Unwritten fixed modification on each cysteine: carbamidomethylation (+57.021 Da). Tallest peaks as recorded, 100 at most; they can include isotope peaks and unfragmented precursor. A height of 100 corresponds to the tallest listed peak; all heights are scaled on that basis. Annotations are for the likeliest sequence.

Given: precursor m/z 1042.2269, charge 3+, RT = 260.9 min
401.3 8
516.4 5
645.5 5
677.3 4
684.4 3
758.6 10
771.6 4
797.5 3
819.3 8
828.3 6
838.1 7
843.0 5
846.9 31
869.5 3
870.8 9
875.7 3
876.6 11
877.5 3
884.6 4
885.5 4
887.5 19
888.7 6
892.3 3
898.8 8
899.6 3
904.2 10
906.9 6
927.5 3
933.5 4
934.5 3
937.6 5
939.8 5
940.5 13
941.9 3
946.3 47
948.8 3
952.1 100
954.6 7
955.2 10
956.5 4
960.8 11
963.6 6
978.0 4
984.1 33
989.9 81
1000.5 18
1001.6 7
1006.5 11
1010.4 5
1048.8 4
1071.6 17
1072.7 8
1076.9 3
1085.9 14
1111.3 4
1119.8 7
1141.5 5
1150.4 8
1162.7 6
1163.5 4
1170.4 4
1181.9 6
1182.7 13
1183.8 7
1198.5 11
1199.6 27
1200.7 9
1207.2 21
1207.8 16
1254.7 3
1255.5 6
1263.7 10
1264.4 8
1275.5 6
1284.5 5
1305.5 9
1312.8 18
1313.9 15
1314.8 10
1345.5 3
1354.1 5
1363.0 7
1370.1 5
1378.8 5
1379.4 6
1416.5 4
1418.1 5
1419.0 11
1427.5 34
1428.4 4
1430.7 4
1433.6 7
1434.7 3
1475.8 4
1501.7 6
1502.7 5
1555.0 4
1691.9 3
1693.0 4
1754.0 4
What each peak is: 401.3 = y3 +LLR | 516.4 = y4 +D | 645.5 = y5 +E | 758.6 = y6 +L | 887.5 = y7 +E | 1000.5 = y8 +I | 1071.6 = y9 +A | 1199.6 = y10 +Q | 1312.8 = y11 +I | 1555.0 = y13 +NK | 1691.9 = y14 +H | 846.9 = y14²⁺ | 904.2 = y15²⁺ +D | 960.8 = y16²⁺ +L | 1085.9 = y18²⁺ +LH | 1207.2 = y20²⁺ +NE | 1263.7 = y21²⁺ +L | 876.6 = y22³⁺ +T | 1378.8 = y23²⁺ +E | 1427.5 = y24²⁺ +P | 952.1 = y24³⁺ | 989.9 = y25³⁺ +L | 1433.6 = b12 | 906.9 = b15²⁺ +HNK | 963.6 = b16²⁺ +I | 1475.8 = b25²⁺ | 869.5 = y7-H2O | 927.5 = a8 | 870.8 = b22³⁺ or y22-H2O³⁺ | 1305.5 = b22²⁺ or y22-H2O²⁺ | 1419.0 = b24²⁺ or y24-NH3²⁺ | 888.7 = y7 13C | 1001.6 = y8 13C | 1072.7 = y9 13C | 1200.7 = y10 13C | 1313.9 = y11 13C | 1434.7 = b12 13C | 1693.0 = y14 13C
What it could be:
  (+43.01)-DLPETLNELHLDHNKIQAIELEDLLR, more likely than not

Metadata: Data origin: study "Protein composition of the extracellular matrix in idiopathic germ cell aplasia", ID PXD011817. The sample was taken from Homo sapiens. Recorded for this sample: material: testis decellularized extracellular matrix; clinical group: idiopathic non-obstructive azoospermia; extract: urea/thiourea/CHAPS/Zwittergent solubilized ECM proteins, tryptic FASP digest. Peptides were generated by digestion with trypsin. MS instrument: LTQ Orbitrap. Fragment tolerance: 0.5 m/z.